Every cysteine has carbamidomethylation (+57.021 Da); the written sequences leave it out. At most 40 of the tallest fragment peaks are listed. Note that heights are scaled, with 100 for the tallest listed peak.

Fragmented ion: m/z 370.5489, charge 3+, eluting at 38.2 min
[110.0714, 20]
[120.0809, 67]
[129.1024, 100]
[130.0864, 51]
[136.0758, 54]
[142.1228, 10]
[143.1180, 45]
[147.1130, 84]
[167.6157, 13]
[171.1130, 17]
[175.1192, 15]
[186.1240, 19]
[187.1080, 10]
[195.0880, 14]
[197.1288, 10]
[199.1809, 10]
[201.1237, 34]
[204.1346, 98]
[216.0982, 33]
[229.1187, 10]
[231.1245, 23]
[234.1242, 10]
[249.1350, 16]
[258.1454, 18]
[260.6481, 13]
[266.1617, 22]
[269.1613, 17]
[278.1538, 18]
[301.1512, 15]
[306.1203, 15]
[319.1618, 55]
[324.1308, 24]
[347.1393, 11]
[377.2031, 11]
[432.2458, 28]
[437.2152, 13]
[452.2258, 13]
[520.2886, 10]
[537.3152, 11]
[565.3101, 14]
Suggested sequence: KHGEIILN[Deamidated]GK, 99%
Modifications: deamidation on N8
Mass error: +0.7 ppm
Bonds covered: 7 of 9
Protein match: Galactose/methyl galactoside import ATP-binding protein MglA (mglA, Q8REE1)
Residues: 310-319
Protein's organism: Fusobacterium nucleatum
Neutral mass: 1108.625 Da
Stretches of unproven order: K1-H2, G3-E4
Ions assigned:
- y1+, 147.1130
- y2+, 204.1346
- y3+, 319.1618
- y4+, 432.2458
- b2+, 266.1617
- b4+, 452.2258
- b5+, 565.3101
- y1-H2O+, 129.1024
- y1-NH3+, 130.0864
- y2-H2O+, 186.1240
- y2-NH3+, 187.1080
- y3-H2O+, 301.1512
- b2-NH3+, 249.1350
- a5+, 537.3152
- internal HGE-H2O, 306.1203
- internal HGE, 324.1308
- internal HGEI, 437.2152
- Imm-H, 110.0714

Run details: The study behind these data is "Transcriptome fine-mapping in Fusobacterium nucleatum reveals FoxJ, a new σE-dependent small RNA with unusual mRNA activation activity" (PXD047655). Source organism: Fusobacterium nucleatum subsp. nucleatum ATCC 23726. The sample: strain: ATCC 23726; material: cells; genome: NZ_CP028109.1. The enzyme used for digestion was trypsin. Instrument and fragmentation method: Orbitrap Fusion, HCD.